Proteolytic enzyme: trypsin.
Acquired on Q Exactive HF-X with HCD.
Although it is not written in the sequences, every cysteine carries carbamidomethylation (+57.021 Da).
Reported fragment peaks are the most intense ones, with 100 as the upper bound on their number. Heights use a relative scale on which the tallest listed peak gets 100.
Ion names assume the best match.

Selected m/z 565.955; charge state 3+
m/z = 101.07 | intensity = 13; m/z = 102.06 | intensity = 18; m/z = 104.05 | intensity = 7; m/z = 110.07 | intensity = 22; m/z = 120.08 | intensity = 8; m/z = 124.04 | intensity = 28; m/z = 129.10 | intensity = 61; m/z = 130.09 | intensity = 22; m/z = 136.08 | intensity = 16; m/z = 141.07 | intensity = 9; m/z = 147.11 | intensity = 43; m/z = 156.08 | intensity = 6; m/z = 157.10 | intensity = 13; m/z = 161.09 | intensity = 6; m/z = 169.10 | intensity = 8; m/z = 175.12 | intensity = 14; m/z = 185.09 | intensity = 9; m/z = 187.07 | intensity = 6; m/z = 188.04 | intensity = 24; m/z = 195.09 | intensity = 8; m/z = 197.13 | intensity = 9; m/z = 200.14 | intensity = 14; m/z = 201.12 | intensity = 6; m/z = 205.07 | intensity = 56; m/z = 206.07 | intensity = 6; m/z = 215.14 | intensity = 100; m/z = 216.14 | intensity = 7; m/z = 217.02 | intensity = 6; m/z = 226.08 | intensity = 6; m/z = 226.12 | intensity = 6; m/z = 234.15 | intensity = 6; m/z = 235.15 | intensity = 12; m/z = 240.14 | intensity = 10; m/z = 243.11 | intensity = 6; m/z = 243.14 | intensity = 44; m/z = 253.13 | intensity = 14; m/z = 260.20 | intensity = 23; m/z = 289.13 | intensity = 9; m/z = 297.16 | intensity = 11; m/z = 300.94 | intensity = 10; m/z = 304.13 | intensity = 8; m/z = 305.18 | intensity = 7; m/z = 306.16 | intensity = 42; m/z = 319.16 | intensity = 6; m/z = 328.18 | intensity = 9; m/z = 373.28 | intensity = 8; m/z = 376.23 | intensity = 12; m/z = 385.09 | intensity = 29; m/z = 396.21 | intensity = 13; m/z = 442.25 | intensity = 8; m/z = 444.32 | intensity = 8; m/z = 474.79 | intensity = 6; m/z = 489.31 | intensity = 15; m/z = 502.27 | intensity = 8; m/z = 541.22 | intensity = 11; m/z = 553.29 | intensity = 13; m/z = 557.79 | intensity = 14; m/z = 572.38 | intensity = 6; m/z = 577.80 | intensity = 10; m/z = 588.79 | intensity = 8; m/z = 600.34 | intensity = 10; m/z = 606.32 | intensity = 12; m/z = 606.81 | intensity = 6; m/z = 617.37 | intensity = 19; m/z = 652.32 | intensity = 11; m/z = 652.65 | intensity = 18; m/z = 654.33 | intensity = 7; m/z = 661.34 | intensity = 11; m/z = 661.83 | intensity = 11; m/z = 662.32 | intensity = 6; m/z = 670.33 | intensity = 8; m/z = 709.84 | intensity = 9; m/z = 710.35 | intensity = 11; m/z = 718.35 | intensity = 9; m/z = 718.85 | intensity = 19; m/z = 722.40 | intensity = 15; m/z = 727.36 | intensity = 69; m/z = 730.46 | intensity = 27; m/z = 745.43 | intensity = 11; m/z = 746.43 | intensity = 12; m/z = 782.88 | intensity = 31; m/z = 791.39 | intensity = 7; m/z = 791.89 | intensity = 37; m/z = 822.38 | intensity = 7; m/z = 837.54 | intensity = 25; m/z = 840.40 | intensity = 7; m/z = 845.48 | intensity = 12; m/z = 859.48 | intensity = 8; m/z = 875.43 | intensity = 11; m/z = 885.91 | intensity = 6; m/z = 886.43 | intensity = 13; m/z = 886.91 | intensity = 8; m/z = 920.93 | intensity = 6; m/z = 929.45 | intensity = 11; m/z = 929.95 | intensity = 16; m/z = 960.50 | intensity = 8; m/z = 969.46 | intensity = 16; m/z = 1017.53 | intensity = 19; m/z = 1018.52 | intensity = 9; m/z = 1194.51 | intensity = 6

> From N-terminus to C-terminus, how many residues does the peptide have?
Length: 16 residues.

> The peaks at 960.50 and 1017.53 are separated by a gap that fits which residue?
The gap is 57.03, which matches glycine (G), residue mass 57.02.

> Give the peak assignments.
[(101.07, "Q immonium"), (102.06, "E immonium"), (110.07, "H immonium"), (129.10, "y(1)-H2O"), (130.09, "y(1)-NH3"), (147.11, "y(1)"), (215.14, "a(2)"), (243.14, "b(2)"), (260.20, "y(2)"), (373.28, "y(3)"), (444.32, "y(4)"), (572.38, "y(5)"), (577.80, "y(11)++"), (606.32, "y(12)++"), (661.34, "y(13)-H2O++"), (661.83, "y(13)-NH3++"), (670.33, "y(13)++"), (709.84, "b(14)-H2O++"), (718.35, "y(14)-H2O++"), (718.85, "y(14)-NH3++"), (727.36, "y(14)++"), (730.46, "y(7)"), (782.88, "y(15)-H2O++"), (791.89, "y(15)++"), (845.48, "y(8)"), (960.50, "y(9)"), (1017.53, "y(10)")]

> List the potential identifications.
LENQGHGN(deam)DGTQALIK
Match confidence: 0.98